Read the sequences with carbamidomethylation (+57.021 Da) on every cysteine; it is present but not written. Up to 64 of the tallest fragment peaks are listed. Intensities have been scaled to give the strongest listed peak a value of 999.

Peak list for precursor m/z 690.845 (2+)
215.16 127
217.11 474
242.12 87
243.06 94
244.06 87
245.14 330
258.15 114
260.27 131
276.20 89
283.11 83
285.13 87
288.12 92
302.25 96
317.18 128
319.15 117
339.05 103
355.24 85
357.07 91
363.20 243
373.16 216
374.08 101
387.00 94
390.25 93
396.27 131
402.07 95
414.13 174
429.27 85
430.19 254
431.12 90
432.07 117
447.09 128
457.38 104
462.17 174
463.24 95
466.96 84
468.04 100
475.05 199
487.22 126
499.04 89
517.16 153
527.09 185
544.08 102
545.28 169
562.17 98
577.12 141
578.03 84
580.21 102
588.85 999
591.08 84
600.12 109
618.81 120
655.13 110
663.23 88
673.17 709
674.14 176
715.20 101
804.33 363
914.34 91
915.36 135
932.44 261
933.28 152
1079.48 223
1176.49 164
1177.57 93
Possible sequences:
1. GFPFQNIDVSEK (secure)
Mods: none
Explained intensity: 38%
Cleavages seen: 7 of 11
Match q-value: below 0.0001
From protein: N-acetyl-S-hydroxy-L-cysteine reductase (cmoI, O34639)
Location: 29-40
Protein's organism: Bacillus subtilis
Observed mass: 1379.675 Da
Order not fixed by the main ion series: G1-F2, N6-D8, E11-K12
Fragment assignments: y2 276.20 | y3 363.20 | y4 462.17 | y5 or b5 577.12 | y10^2 588.85 | b6-H2O or y6-NH3 673.17 | y7 804.33 | y8-H2O 914.34 | y8-NH3 915.36 | y8 932.44 | y8 M+1 933.28 | y9 1079.48 | y10 1176.49 | y10 M+1 1177.57

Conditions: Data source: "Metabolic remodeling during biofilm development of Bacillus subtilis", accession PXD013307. The sample is from Bacillus subtilis subsp. subtilis NCIB 3610 = ATCC 6051 = DSM 10. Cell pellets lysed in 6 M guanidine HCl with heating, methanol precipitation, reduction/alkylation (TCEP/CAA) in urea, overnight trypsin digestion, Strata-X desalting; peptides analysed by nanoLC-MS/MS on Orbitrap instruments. Sample conditions: strain: NCIB 3610; material: pellicle biofilm cells; time: 28 h. enzyme=trypsin. Ion dissociation was performed by HCD. Low-resolution MS/MS; allow 0.5 m/z on fragment masses.